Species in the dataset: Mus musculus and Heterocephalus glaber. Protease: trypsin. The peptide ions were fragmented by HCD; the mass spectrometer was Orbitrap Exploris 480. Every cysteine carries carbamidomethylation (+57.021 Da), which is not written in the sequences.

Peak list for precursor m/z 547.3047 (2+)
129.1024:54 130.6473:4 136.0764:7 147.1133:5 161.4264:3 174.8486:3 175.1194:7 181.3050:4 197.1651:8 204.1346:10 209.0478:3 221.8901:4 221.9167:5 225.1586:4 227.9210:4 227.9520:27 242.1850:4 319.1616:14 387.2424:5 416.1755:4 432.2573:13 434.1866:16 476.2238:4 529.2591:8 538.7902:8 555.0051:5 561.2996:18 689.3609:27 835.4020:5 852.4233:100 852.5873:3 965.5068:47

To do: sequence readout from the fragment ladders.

The precursor at m/z 547.3047 with charge 2+ has a neutral mass of 1092.595 Da.

y series, read from the C-terminus, beginning at water plus a proton (19.018):
y1 175.1194: +156.1016 = R
y 432.2573: +257.1379 = tentatively E + K, or R + T, order unknown
y 561.2996: +129.0423 = E
y 689.3609: +128.0613 = Q
y 852.4233: +163.0624 = Y
y 965.5068: +113.0835 = L/I
Last y ion to MH+: 128.10 = K

So far the sequence reads KLYQE<gap 257.1379>R, with masses in place of the unread parts. L = Leu or Ile.

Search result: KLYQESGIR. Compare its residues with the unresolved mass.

SGI weighs 257.138, for the gap of 257.1379.
Peptide mass: 1092.593 Da (calculated).

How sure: very high, 99%
Peak identities: {"175.12": "y1", "432.26": "y4", "561.30": "y5", "689.36": "y6", "852.42": "y7", "965.51": "y8", "242.19": "b2", "835.40": "y7-NH3", "225.16": "b2-NH3", "387.24": "b3-H2O", "538.79": "p-NH3++", "136.08": "imm. Y"}